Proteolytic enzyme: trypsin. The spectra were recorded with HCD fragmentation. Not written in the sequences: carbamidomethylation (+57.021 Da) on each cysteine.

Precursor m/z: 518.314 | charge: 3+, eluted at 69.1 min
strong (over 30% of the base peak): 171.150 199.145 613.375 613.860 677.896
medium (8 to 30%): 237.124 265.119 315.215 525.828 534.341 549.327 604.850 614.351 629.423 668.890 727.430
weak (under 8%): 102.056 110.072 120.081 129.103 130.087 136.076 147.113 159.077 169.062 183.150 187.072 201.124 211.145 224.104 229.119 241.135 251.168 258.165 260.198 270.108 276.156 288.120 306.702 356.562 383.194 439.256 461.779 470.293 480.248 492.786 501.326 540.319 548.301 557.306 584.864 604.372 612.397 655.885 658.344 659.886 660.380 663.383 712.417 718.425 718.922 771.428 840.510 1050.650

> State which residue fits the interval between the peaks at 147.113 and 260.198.
gap=113.085; residue=leucine or isoleucine (L/I); residue mass=113.084

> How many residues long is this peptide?
Length: 14 residues.

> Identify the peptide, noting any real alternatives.
VVEGTPLIDGRRLK
Confidence in the match: very high, 99%
Next best: none

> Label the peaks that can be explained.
{"102.06": "immonium E", "129.10": "y1-H2O", "130.09": "y1-NH3", "147.11": "y1", "159.08": "int(GT)", "169.06": "int(EG-H2O)", "171.15": "a2", "183.15": "int(PL-CO)", "187.07": "int(EG)", "199.15": "b2", "201.12": "int(VE-CO)", "211.15": "int(PL)", "229.12": "int(VE)", "260.20": "y2", "270.11": "int(EGT-H2O)", "288.12": "int(EGT)", "306.70": "y5-NH3++", "315.22": "y5++", "439.26": "int(PLID)", "525.83": "y9-NH3++", "534.34": "y9++", "584.86": "y10++", "604.37": "y11-H2O++", "612.40": "y5-NH3", "613.38": "y11++", "629.42": "y5", "668.89": "y12-H2O++", "677.90": "y12++", "718.43": "y13-H2O++", "718.92": "y13-NH3++", "727.43": "y13++", "840.51": "y7-NH3", "1050.65": "y9-NH3"}

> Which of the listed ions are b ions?
b2.